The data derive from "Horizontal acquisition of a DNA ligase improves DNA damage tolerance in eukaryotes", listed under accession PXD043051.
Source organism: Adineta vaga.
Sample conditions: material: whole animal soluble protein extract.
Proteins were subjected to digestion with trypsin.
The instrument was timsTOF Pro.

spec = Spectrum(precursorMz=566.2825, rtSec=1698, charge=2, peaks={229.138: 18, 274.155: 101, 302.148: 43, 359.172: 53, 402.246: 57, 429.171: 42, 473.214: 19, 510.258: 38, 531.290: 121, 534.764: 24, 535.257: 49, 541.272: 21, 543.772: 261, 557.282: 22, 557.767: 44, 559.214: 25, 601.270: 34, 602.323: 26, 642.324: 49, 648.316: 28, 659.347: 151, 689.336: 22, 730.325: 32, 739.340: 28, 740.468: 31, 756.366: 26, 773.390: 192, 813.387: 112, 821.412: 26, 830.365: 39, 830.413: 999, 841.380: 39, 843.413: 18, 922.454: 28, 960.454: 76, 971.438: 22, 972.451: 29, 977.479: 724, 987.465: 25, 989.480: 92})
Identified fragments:
402.246 → y3
531.290 → y4
659.347 → y5
773.390 → y6
830.413 → y7
977.479 → y8
302.148 → b2
359.172 → b3
473.214 → b4
601.270 → b5
730.325 → b6
642.324 → y5-NH3
756.366 → y6-NH3
813.387 → y7-NH3
960.454 → y8-NH3
274.155 → a2
557.282 → precursor-H2O²⁺
557.767 → precursor-NH3²⁺
429.171 → internal GNQE
Possible identities:
1) [Carbamidomethyl]-PFGNQEINR (prob. 0.80)
Observed mass: 1130.550 Da